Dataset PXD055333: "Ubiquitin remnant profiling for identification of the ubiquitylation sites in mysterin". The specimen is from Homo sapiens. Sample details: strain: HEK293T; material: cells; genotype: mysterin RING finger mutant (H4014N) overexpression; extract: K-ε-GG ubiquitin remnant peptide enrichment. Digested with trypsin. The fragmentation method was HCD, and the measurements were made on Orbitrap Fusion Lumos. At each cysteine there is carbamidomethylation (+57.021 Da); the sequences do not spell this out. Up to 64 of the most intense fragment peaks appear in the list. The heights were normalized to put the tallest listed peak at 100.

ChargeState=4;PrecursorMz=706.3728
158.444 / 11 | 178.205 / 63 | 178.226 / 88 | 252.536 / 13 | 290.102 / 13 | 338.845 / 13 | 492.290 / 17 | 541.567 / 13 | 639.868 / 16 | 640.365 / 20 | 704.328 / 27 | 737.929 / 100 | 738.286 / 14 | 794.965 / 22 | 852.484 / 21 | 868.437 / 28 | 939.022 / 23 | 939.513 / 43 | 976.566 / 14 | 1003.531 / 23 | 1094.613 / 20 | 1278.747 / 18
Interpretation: QAFLDELESSDLPVALLLAQHK[GG]DR, high, 90%
Chemical formula: C124H200N34O41; Theoretical neutral mass: 2821.4610 Da; Mass error: +0.4 ppm; Intensity explained: 49%; Cleavages seen: 7 of 23; Source protein: CDK-activating kinase assembly factor MAT1 (MNAT1, P51948); Residues: 181-204; Protein's organism: Homo sapiens; Precursor neutral mass: 2821.462 Da
Peak annotations:
int. SSD: 290.10
y12+++: 492.29
y10++: 639.87
y10++ 13C: 640.37
b6: 704.33
y12++: 737.93
y6: 868.44
y16++: 939.02
y17++: 1003.53
y8: 1094.61
y10: 1278.75